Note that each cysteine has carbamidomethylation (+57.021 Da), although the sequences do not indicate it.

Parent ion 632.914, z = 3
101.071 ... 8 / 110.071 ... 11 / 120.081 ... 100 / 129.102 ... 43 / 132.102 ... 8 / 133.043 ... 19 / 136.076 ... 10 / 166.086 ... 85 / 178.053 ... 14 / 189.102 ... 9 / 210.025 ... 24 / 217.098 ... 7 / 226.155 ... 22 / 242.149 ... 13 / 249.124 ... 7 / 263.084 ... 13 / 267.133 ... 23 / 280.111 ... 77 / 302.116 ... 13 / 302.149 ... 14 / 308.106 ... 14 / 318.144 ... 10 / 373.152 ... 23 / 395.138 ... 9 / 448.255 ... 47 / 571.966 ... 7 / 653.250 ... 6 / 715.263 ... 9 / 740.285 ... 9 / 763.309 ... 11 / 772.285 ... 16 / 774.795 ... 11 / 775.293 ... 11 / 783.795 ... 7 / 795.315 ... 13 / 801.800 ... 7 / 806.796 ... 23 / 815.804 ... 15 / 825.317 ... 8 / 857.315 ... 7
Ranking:
1. CFSGM[+15.9949]SDHRYGDGGSTF | 90%
Modified residues: oxidation on M5
Calculated monoisotopic mass: 1895.7203 Da
Intensity explained: 56%
Bond coverage: 6 of 16
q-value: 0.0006
From protein: Heterogeneous nuclear ribonucleoprotein H (HNRNPH1, P31943)
Order not fixed by the main ion series: C1-F2, G4-D12
Assigned peaks: immonium F 120.081 | y1 166.086 | a2 280.111 | b15-H2O++ 806.796 | y2 267.133 | a1 133.043 | b14++ 772.285 | b15++ 815.804 | b2 308.106 | y15++ 795.315 | immonium H 110.071 | immonium Y 136.076 | b12++ 715.263 | b3 395.138 | b16-H2O++ 857.315 | y2-H2O 249.124

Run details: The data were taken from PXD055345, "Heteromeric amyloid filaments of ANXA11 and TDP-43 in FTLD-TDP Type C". Derived from Homo sapiens. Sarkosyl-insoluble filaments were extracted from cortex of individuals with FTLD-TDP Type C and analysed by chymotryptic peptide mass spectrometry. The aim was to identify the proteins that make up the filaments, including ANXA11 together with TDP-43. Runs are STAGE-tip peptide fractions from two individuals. The sample: material: prefrontal cortex, sarkosyl-insoluble filament extract; clinical group: FTLD-TDP type C; extract: sarkosyl-insoluble, chymotrypsin digest; fraction: 2. The sample was digested using chymotrypsin. Mass spectrometer Q Exactive Plus, fragmentation HCD.